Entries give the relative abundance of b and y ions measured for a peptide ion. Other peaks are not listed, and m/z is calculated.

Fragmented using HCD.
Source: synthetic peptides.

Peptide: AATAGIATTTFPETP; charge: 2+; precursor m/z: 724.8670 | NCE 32
116.071 100 y1
143.081 5 b2
217.118 54 y2
244.129 17 b3
315.166 3 b4
346.161 2 y3
372.188 18 b5
443.214 35 y4
485.272 16 b6
556.309 11 b7
590.282 5 y5
657.357 12 b8
859.452 3 b10
1006.520 3 b11

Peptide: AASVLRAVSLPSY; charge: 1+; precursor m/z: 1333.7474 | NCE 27
329.182 7 b4
366.166 18 y3
442.266 12 b5
598.367 61 b6
669.404 14 b7
768.473 18 b8
855.505 24 b9
892.489 9 y8
968.589 100 b10
1005.573 12 y9
1065.641 6 b11
1104.641 6 y10
1152.674 37 b12
1191.673 11 y11

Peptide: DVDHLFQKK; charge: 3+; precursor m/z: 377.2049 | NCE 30
147.113 61 y1
215.103 18 b2
275.208 43 y2
275.671 2 y4 2+
332.213 5 y5 2+
400.742 85 y6 2+
403.266 18 y3
458.256 100 y7 2+
467.188 10 b4
507.790 13 y8 2+
550.335 64 y4
580.273 6 b5
663.419 75 y5
800.478 4 y6
915.505 1 y7

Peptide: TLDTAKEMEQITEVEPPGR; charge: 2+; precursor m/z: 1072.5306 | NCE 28
426.246 100 y4
555.289 20 y5
654.357 12 y6
759.388 16 b7
783.400 8 y7
821.909 8 y14 2+
884.447 21 y8
907.951 21 y16 2+
908.438 8 b16 2+
965.465 23 y17 2+
997.531 15 y9
1019.471 14 b9
1125.590 14 y10
1254.632 14 y11
1361.662 4 b12
1385.673 13 y12
1514.716 17 y13
1589.773 7 b14
1718.815 18 b15

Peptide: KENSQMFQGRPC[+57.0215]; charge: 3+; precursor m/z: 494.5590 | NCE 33
179.048 14 y1
230.114 1 b4 2+
258.145 3 b2
276.101 30 y2
294.143 7 b5 2+
309.145 4 y5 2+
359.663 1 b6 2+
372.188 5 b3
382.679 5 y6 2+
432.202 3 y3
433.197 1 b7 2+
448.199 1 y7 2+
459.220 6 b4
489.224 100 y4
497.227 1 b8 2+
587.278 41 b5
603.788 3 b10 2+
617.282 69 y5
652.314 1 b11 2+
718.319 33 b6
764.351 33 y6
865.387 4 b7
895.391 5 y7

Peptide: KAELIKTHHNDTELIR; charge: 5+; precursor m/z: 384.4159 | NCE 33
144.605 2 y2 2+
175.119 77 y1
200.139 3 b2
201.147 5 y3 2+
288.203 100 y2
329.182 4 b3
353.542 1 b9 3+
391.556 4 b10 3+
401.287 44 y3
412.542 1 y10 3+
429.898 12 b11 3+
442.266 6 b4
461.279 2 b8 2+
463.581 2 b12 3+
506.595 1 b13 3+
529.809 2 b9 2+
530.330 4 y4
555.350 3 b5
618.310 1 y10 2+
644.344 3 b11 2+
694.868 1 b12 2+
759.389 1 b13 2+